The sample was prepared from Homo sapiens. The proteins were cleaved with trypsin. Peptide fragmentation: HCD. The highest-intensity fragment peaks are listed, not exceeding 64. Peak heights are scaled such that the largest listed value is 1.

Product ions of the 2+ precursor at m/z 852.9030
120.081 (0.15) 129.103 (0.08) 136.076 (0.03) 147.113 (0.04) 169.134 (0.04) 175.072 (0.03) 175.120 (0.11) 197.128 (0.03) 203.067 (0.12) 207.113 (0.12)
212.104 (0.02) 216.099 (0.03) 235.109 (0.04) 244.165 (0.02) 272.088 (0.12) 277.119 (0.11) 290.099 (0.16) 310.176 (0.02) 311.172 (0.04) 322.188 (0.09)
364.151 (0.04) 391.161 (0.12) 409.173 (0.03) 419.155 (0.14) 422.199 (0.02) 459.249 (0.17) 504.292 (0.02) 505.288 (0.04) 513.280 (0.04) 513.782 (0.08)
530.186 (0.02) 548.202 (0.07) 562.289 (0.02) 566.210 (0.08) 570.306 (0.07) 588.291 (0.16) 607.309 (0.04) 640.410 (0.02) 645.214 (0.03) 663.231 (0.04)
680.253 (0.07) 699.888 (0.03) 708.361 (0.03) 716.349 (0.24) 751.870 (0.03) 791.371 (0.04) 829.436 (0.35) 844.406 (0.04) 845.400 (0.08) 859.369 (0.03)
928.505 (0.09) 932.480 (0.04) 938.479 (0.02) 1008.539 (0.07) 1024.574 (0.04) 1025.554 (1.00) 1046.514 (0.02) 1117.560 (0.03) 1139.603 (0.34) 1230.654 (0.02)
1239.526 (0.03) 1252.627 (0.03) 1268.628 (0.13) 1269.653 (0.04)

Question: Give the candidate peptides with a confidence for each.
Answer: SDSFENPVLQQ[Deamidated]HFR
Certainty: 0.90
Not ruled out: SDSFENPVLQ[Deamidated]QHFR 0.10
Positional isomers that this scan does not fully resolve.

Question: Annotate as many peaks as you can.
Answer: 120.081: imm(F), 169.134: internal PV-CO, 175.072: a2, 175.120: y1, 197.128: internal PV, 203.067: b2, 207.113: internal SF-CO, 212.104: internal NP, 235.109: internal SF, 272.088: b3-H2O, 277.119: internal FE, 290.099: b3, 311.172: internal NPV, 322.188: y2, 364.151: internal SFE, 391.161: internal FEN, 419.155: b4-H2O, 459.249: y3, 513.280: y8(2+), 548.202: b5-H2O, 566.210: b5, 570.306: y9(2+), 588.291: y4, 663.231: b6-NH3, 680.253: b6, 708.361: y11(2+), 716.349: y5, 751.870: y12(2+), 829.436: y6, 928.505: y7, 1008.539: y8-NH3, 1025.554: y8, 1139.603: y9, 1268.628: y10

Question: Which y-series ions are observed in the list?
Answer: y1, y2, y3, y4, y5, y6, y7, y8, y9, y10, y11 and y12.

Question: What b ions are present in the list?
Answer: b2, b3, b5 and b6.

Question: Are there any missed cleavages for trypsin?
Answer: Count: 0.